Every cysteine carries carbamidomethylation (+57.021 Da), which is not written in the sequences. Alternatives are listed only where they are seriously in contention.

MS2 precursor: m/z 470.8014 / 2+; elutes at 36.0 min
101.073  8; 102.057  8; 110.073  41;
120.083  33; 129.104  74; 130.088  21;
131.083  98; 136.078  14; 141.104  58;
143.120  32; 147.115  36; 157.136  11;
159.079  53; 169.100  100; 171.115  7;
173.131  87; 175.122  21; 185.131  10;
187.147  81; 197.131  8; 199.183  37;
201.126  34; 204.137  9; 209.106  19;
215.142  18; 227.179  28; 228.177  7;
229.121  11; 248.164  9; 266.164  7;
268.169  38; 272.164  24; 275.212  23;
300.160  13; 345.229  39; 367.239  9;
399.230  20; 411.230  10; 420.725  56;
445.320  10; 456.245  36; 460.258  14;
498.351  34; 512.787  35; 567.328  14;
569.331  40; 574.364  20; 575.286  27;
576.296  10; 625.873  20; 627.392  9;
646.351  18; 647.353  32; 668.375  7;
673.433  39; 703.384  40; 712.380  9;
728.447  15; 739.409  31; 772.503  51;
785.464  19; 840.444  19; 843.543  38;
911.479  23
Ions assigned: [(102.057, "imm(E)"), (129.104, "y1-H2O"), (130.088, "y1-NH3"), (141.104, "a2"), (147.115, "y1"), (169.100, "b2"), (268.169, "b3"), (275.212, "y2"), (300.160, "VEA internal"), (367.239, "b4"), (399.230, "AVVE internal"), (445.320, "y4"), (574.364, "y5"), (673.433, "y6"), (772.503, "y7"), (843.543, "y8")]
Proposed peptide: PAVVEAVKK
Confidence: confident, 99%
Chemical formula: C43H77N11O12
Mass error: +13.7 ppm
Backbone bonds with an ion: 7 of 8
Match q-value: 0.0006
Neutral mass: 939.588 Da
Order not shown by the fragments: A6-V7

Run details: Sample conditions: material: bacterial cells; medium: meat simulation medium; time: exponential growth phase. Digestion of the proteins employed trypsin. Spectra were recorded on Q Exactive HF-X using HCD fragmentation.